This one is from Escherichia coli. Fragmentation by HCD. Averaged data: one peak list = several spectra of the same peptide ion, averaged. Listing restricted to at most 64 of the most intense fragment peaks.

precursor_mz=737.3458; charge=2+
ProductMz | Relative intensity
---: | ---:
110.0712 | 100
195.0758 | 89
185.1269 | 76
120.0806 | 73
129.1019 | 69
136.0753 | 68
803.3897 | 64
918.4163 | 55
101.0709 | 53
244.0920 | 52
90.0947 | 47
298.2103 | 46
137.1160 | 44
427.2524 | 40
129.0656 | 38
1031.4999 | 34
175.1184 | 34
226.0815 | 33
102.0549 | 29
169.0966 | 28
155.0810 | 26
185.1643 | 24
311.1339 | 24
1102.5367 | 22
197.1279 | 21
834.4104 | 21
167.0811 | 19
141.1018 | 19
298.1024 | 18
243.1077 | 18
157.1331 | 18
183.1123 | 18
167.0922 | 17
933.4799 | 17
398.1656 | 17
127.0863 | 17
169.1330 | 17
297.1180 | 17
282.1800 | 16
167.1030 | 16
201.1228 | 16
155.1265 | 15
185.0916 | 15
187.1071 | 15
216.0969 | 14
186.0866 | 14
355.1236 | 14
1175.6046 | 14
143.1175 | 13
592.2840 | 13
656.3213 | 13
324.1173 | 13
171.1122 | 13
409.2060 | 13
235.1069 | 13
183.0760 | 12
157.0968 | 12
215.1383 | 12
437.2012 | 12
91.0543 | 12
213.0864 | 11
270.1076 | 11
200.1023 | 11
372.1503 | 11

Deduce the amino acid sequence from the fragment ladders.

The 2+ precursor at m/z 737.3458 corresponds to a neutral mass of 1472.677 Da.

Reading the y ions from the C-terminus, with water plus a proton (19.018) as the start:
y1 185.1269: +166.1091 = R(+10.01)
y2 298.2103: +113.0834 = L/I
y3 427.2524: +129.0421 = E
y5 656.3213: +229.0689 = tentatively D + N, order unknown
y6 803.3897: +147.0684 = F
y7 918.4163: +115.0266 = D
y8 1031.4999: +113.0836 = L/I
y9 1102.5367: +71.0368 = A
Final y -> MH+: 371.15 = a gap of unknown composition

b series, read from the N-terminus, starting from a proton (1.007):
b? 129.0656: +128.0583 = tentatively Q, or A + G, order unknown
b? 243.1077: +114.0421 = N
b? 372.1503: +129.0426 = E

The steps fix [128.0583]NEALDF[229.0689]ELR[Label:13C(6)15N(4)], where a mass stands for residues that they leave open. Each L may be isoleucine.

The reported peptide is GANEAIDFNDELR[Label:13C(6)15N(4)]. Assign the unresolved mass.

GA accounts for the 128.0583 gap (calc. 128.059).
ND accounts for the 229.0689 gap (calc. 229.070).
Whole peptide: calculated 1472.677 Da, measured 1472.677.

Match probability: 99%
Assignments: 185.13 y1; 298.21 y2; 427.25 y3; 656.32 y5; 803.39 y6; 918.42 y7; 1031.50 y8; 1102.54 y9; 129.07 b2; 243.11 b3; 372.15 b4; 226.08 b3-NH3; 355.12 b4-NH3; 101.07 a2; 102.05 immonium E; 120.08 immonium F